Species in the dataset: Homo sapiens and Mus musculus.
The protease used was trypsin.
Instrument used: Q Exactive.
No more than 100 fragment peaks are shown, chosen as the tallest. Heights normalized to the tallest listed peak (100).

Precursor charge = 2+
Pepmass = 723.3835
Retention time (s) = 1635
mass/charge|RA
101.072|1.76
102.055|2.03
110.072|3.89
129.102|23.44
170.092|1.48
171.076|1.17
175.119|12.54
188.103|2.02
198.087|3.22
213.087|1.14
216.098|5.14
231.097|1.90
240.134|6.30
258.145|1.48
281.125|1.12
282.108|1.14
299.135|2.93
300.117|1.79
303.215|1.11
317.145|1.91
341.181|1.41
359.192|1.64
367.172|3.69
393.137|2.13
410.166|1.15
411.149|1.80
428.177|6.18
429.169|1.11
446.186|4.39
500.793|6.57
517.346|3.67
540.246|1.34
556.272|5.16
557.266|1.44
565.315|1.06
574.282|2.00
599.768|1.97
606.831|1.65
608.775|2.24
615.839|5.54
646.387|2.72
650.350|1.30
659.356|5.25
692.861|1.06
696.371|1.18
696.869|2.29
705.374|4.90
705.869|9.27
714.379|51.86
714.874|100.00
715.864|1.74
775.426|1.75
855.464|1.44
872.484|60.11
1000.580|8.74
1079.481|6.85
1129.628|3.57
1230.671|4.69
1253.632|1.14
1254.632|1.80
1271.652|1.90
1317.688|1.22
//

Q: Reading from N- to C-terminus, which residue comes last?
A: The residue is arginine (R).

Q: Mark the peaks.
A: y1 +R at 175.119, y2 +K at 303.215, y4 +TL at 517.346, y5 +E at 646.387, y6 +E at 775.426, y7 +P at 872.484, y8 +K at 1000.580, y8^2 at 500.793, y9 +E at 1129.628, y9^2 at 565.315, y10 +T at 1230.671, y10^2 at 615.839, y11 +S at 1317.688, y11^2 at 659.356, b2 +QS at 216.098, b3 +T at 317.145, b4 +E at 446.186, b5 +K at 574.282, b11 at 1271.652, y7-NH3 at 855.464, y10-H2O^2 at 606.831, y11-H2O^2 at 650.350, b2-H2O at 198.087, b3-H2O at 299.135, b3-NH3 at 300.117, b4-H2O at 428.177, b5-H2O at 556.272, b11-H2O at 1253.632, b11-NH3 at 1254.632, a1 at 101.072, a2 at 188.103, prec-H2O^2 at 714.379, prec-NH3^2 at 714.874, internal TE-H2O at 213.087, internal TE at 231.097, internal EK-H2O at 240.134, internal EK at 258.145, internal TEK-H2O at 341.181, internal TEK at 359.192, imm(E) at 102.055

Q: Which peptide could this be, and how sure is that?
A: QSTEKPEETLKR
Estimated probability: 0.99

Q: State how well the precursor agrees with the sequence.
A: The theoretical m/z is 723.3834, which gives an error of +0.2 ppm.